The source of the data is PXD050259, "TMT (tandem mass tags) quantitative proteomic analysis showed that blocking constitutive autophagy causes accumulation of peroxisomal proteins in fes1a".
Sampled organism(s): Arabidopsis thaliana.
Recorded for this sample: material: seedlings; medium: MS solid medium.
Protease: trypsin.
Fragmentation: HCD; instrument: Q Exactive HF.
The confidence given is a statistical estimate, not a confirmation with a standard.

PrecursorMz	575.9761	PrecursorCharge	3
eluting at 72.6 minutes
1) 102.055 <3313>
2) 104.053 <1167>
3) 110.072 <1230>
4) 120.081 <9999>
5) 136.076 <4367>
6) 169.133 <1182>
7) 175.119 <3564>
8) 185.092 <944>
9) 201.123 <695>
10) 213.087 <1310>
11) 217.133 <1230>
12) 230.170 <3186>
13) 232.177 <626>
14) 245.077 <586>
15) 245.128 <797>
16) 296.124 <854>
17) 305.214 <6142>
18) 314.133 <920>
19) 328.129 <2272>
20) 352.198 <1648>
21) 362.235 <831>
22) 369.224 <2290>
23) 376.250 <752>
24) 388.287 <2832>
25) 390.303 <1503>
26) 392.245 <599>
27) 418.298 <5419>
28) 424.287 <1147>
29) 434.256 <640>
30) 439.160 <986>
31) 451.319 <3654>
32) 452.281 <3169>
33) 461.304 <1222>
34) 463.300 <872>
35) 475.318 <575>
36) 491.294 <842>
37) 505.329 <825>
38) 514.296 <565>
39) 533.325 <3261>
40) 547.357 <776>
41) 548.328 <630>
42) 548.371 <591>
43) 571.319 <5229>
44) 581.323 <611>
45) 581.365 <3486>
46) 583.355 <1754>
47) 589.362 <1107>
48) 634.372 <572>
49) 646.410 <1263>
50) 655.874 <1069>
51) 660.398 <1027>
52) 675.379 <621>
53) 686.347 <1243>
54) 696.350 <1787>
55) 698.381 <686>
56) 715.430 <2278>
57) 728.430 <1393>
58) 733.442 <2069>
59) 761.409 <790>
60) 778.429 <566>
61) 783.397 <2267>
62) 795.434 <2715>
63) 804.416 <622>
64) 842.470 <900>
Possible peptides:
1. (tmtpro)-LYFNTPDGPLER	0.99
Elemental formula: C73[13C]7H121N17[15N]2O23
Precursor mass error: +0.4 ppm
Share of listed intensity explained: 45%
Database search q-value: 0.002
Precursor neutral mass: 1724.906 Da
Order not fixed by the main ion series: P9-E11
Matched peaks: 120.081 is immonium F | 305.214 is tag ion | 418.298 is b1 | 571.319 is y5 | 136.076 is immonium Y | 175.119 is y1 | 581.365 is b2 | 102.055 is immonium E | 783.397 is y7 | 390.303 is a1 | 728.430 is b3 | 686.347 is y6 | 314.133 is int TPD | 842.470 is b4 | 296.124 is int TPD-H2O | 514.296 is y4